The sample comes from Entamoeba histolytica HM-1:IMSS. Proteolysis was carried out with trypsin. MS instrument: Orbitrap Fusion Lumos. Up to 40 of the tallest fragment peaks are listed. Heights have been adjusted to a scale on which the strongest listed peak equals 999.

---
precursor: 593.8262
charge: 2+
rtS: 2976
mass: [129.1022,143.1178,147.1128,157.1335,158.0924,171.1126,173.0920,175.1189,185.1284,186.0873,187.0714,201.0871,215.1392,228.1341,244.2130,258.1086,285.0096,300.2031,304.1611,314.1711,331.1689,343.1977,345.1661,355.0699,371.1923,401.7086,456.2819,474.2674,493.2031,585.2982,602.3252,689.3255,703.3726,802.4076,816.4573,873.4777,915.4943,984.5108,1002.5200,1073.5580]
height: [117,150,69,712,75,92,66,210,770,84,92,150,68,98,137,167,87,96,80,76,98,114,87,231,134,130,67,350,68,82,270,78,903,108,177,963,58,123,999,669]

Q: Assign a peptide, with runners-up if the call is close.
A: IAEGLTQGLER
Match probability: 99%

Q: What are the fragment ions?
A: internal GL-CO at 143.1178, a2 at 157.1335, y1-NH3 at 158.0924, internal GL at 171.1126, internal AE-CO at 173.0920, y1 at 175.1189, b2 at 185.1284, internal QG at 186.0873, internal EG at 187.0714, internal AE at 201.0871, internal LT at 215.1392, internal AEG at 258.1086, y2 at 304.1611, b3 at 314.1711, a4 at 343.1977, b4 at 371.1923, y4 at 474.2674, y5-NH3 at 585.2982, y5 at 602.3252, y6 at 703.3726, y7 at 816.4573, y8 at 873.4777, y9-H2O at 984.5108, y9 at 1002.5200, y10 at 1073.5580